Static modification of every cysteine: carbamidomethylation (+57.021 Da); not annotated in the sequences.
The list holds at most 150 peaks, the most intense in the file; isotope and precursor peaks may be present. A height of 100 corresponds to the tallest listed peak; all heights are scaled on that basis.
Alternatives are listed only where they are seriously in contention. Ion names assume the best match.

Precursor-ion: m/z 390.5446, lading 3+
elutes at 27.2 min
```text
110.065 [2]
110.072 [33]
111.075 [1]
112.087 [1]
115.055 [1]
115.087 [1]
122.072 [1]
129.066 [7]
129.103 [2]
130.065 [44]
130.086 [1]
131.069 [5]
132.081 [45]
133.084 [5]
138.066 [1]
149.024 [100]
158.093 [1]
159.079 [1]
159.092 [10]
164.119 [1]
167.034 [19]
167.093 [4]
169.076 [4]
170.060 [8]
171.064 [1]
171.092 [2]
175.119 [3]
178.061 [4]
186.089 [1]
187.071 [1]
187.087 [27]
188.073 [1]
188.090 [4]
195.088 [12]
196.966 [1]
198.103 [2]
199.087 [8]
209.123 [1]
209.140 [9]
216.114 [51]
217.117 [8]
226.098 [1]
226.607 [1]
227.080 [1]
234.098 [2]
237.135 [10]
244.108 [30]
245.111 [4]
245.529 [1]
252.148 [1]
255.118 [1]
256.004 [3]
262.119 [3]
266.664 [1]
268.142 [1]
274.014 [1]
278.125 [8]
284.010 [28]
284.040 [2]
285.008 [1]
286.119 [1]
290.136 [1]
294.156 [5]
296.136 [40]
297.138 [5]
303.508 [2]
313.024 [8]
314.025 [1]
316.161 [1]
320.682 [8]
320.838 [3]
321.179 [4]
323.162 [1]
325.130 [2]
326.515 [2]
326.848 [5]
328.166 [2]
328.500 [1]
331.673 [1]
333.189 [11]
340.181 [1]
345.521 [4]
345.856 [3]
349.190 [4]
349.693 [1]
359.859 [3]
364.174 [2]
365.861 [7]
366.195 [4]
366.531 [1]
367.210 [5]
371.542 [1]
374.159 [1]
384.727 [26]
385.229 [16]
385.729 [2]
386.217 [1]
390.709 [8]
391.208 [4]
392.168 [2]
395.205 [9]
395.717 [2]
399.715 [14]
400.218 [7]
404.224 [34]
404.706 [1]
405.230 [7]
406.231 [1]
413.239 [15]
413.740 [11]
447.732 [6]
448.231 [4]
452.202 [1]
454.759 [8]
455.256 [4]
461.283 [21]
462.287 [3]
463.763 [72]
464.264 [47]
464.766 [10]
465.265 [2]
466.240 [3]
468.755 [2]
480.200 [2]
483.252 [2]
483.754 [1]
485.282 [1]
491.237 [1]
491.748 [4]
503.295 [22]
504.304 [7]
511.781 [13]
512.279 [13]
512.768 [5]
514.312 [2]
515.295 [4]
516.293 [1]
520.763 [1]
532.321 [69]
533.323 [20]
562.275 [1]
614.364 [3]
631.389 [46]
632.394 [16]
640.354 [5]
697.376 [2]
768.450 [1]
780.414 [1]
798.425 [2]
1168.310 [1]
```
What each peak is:
y4: 461.283
y5 +A: 532.321
y5^2: 266.664
y6 +V: 631.389
y7 +H: 768.450
y7^2: 384.727
y8^2 +G: 413.239
y9^2 +T: 463.763
b2 +GW: 244.108
y1-H2O: 129.103
y1-NH3: 130.086
y5-H2O: 514.312
y5-NH3: 515.295
y6-NH3: 614.364
y9-H2O^2: 454.759
b2-H2O: 226.098
a2: 216.114
internal-TGH-H2O: 278.125
internal-GHV: 294.156
internal-TGH: 296.136
internal-AGTR: 386.217
internal-TGHV: 395.205
H immonium: 110.072
R-NH3 immonium: 112.087
W immonium: 159.092
H immonium isotope: 111.075
a2 isotope: 217.117
b2 isotope: 245.111
internal-TGH isotope: 297.138
y7^2 isotope: 385.229
y7^2 2nd isotope: 385.729
y8^2 isotope: 413.740
y4 isotope: 462.287
y9^2 isotope: 464.264
y9^2 2nd isotope: 464.766
y9^2 3rd isotope: 465.265
y5 isotope: 533.323
y6 isotope: 632.394
Possible peptides:
1. GWTGHVAGTRK (confidence 99%)
Modified residues: none
Precursor error: +1.6 ppm
Explained intensity: 48%
Bonds covered: 6 of 10
From protein: Nicotinate-nucleotide pyrophosphorylase [carboxylating] (QPRT, Q15274)
Measured neutral mass: 1168.612 Da
Order taken from the database: G1-W2, G8-K11

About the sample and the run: Source organism: Homo sapiens. Fragmentation was done with HCD.